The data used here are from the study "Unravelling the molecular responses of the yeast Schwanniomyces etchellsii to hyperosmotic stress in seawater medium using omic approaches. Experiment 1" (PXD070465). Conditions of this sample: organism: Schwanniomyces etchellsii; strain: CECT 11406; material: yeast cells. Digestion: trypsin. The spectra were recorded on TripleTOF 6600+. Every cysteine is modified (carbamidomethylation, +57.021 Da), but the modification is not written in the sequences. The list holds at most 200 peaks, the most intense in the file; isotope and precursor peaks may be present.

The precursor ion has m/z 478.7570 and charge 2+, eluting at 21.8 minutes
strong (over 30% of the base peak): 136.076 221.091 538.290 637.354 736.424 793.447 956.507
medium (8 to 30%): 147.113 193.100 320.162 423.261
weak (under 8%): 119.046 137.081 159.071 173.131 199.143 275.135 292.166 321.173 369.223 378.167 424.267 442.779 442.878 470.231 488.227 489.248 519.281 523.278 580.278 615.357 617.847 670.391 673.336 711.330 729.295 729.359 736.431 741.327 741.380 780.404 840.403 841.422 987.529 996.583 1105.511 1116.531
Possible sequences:
#1 YGVVDYLK [99%]
PTMs: none
Elemental formula: C46H69N9O13
Calculated mass: 955.5015 Da
Mass error: -2.1 ppm
Bond coverage: 6 of 7
Neutral mass: 955.499 Da
Labelled peaks: 136.076 (Imm-Y), 137.081 (Imm-Y+i), 147.113 (y(1)), 193.100 (a(2)), 199.143 (VV internal), 221.091 (b(2)), 292.166 (a(3)), 320.162 (b(3)), 378.167 (VDY internal), 423.261 (y(3)), 424.267 (y(3)+i), 538.290 (y(4)), 637.354 (y(5)), 736.424 (y(6)), 793.447 (y(7)), 956.507 (parent)